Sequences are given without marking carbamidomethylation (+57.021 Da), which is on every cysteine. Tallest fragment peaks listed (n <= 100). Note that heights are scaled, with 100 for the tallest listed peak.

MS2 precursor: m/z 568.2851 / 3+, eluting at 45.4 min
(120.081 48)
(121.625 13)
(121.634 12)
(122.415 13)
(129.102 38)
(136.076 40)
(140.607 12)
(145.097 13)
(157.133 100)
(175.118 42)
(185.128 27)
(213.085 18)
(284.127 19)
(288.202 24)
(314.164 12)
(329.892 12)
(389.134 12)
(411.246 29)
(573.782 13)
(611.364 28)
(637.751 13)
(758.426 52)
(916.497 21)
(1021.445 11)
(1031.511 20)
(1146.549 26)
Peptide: AIETAADDSAFSIHVR, near certain, 99%
Modifications: none
Molecular formula: C73H115N21O26
Precursor error: +0.7 ppm
Bonds covered: 8 of 15
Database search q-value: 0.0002
From protein: Protein transport protein SEC31 (ASPBRDRAFT_39048, A0A1L9UYA8)
Position in protein: 705-720
Species: Aspergillus brasiliensis
Precursor neutral mass: 1701.833 Da
Order not fixed by the main ion series: A1-I2, E3-A6, S9-A10, S12-I13, H14-V15
Fragment annotation:
175.118  y1 +R
411.246  y3 +HV
611.364  y5 +SI
758.426  y6 +F
916.497  y8 +SA
1031.511  y9 +D
1146.549  y10 +D
573.782  y10^2
185.128  b2 +AI
157.133  a2
120.081  immonium F

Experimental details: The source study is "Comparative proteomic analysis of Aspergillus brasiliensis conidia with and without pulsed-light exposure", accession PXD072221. Organism: Aspergillus brasiliensis CBS 101740. The sample: strain: CBS 101740; material: conidia; treatment: pulsed light; dose: 1.24 J/cm2. Protein digestion was performed with trypsin. Acquisition instrument: Q Exactive HF.